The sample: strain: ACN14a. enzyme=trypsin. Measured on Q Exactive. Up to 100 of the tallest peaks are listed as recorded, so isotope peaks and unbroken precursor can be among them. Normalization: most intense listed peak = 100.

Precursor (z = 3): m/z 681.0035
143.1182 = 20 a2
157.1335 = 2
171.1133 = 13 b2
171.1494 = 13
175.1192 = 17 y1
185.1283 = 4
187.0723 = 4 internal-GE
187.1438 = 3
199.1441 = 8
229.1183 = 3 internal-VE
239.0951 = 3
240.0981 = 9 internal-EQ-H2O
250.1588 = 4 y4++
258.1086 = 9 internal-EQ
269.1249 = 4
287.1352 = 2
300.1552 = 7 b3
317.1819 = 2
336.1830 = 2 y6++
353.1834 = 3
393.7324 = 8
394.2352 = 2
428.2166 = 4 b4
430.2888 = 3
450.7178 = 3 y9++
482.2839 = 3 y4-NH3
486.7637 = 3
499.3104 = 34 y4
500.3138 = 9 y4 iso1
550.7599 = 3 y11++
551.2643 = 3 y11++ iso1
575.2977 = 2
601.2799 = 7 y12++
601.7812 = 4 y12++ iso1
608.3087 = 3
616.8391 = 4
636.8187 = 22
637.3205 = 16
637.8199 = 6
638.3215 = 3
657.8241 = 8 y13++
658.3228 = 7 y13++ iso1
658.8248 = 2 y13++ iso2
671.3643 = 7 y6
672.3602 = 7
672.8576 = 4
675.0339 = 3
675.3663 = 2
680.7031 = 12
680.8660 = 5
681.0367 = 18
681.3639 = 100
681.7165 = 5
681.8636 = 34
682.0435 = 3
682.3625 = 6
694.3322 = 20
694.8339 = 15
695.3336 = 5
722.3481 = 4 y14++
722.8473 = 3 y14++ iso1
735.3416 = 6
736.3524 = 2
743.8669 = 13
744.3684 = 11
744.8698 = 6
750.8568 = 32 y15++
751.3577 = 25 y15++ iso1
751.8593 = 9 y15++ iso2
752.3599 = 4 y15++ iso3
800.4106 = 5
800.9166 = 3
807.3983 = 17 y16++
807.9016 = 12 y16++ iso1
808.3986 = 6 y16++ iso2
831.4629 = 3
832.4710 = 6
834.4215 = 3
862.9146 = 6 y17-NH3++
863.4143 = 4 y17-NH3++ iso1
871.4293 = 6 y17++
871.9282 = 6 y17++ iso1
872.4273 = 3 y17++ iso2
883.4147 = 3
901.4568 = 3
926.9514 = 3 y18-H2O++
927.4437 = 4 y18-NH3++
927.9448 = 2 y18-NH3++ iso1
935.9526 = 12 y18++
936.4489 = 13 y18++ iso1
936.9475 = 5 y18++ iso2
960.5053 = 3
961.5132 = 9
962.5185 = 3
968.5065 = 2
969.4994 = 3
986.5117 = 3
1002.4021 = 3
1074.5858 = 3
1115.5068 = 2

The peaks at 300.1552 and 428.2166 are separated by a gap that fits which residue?
Gap: 128.0614 | Match: glutamine (Q) | Residue mass: 128.0586

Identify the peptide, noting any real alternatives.
AVEQLGELTAEGGDGDPARR - confident

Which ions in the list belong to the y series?
y1, y4, y6, y9, y11, y12, y13, y14, y15, y16, y17 and y18.

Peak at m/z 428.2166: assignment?
m/z 428.2166 is due to b4, that is, the first 4 residues (AVEQ), charge 1+.

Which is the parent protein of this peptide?
Uncharacterized protein (FRAAL6476, Q0RBT5), residues 128 to 147.

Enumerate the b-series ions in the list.
b2, b3 and b4.